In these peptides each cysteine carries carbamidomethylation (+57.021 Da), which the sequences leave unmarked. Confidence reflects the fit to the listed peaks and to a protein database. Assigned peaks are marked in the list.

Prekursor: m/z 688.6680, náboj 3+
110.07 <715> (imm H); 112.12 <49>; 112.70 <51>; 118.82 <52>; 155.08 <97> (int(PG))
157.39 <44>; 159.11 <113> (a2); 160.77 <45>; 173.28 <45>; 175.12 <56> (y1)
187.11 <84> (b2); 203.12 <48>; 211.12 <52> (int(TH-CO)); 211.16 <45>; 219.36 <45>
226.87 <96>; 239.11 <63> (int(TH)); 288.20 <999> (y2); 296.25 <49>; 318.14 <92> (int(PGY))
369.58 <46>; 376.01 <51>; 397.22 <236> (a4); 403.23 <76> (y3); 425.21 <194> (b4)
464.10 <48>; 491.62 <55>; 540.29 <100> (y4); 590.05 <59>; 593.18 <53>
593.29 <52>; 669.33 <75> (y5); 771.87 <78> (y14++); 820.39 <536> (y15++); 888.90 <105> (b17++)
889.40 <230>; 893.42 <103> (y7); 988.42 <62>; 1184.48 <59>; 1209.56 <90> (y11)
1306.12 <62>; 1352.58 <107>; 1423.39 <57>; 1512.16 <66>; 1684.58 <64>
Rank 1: SVTHPGYLGASTSHEHDLR (very strong)
Modifications: none
Calculated monoisotopic mass: 2062.9821 Da
Precursor mass error: +0.1 ppm
Explained intensity: 70%
Cleavages seen: 10 of 18
Species: Homo sapiens
Observed mass: 2062.982 Da
Residues the ladder does not order: S1-V2, T3-H4, G6-L8, G9-T12, S13-H14

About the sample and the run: This sample is of Homo sapiens origin. Development of a multiplex selected reaction monitoring assay for 15 human tissue kallikreins using synthetic heavy-labeled peptides. Performance was tested on several mass spectrometers and on seminal plasma, sweat and cervico-vaginal fluid. Synthetic kallikrein peptides and digested biological samples (seminal plasma, sweat) analysed on Q Exactive Plus; KLK4 immunoenrichment of seminal plasma. Fragment ions were generated by HCD.